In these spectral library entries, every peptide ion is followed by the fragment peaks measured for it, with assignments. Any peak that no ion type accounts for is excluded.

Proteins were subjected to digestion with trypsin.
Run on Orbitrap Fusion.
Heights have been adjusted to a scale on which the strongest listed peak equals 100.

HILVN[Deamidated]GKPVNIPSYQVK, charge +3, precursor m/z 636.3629
m/z 169.133 intensidad 7 int. PV-CO
m/z 185.164 intensidad 25 int. LV-CO
m/z 197.128 intensidad 9 int. PV
m/z 213.159 intensidad 10 int. LV
m/z 223.154 intensidad 65 a2+
m/z 246.180 intensidad 11 y2+
m/z 251.150 intensidad 63 b2+
m/z 301.151 intensidad 7 int. N[Deamidated]GK
m/z 311.170 intensidad 13 int. PVN
m/z 346.224 intensidad 19 b3-H2O+
m/z 364.234 intensidad 17 b3+
m/z 400.217 intensidad 7 int. VN[Deamidated]GK
m/z 424.257 intensidad 6 int. PVNI
m/z 463.302 intensidad 16 b4+
m/z 476.213 intensidad 10 int. PSYQ
m/z 480.286 intensidad 8 b9++
m/z 528.796 intensidad 8 b10-NH3++
m/z 537.304 intensidad 7 y4+
m/z 572.821 intensidad 10 y10++
m/z 578.328 intensidad 7 b5+
m/z 593.848 intensidad 11 b11++
m/z 665.380 intensidad 14 y12++
m/z 721.386 intensidad 100 y6+
m/z 763.437 intensidad 12 b7+
m/z 772.424 intensidad 16 y14++
m/z 828.970 intensidad 69 y15++
m/z 834.473 intensidad 8 y7+
m/z 872.484 intensidad 6 b16-NH3++
m/z 885.512 intensidad 13 y16++
m/z 948.513 intensidad 29 y8+
m/z 1144.636 intensidad 37 y10+
Confidence: 99%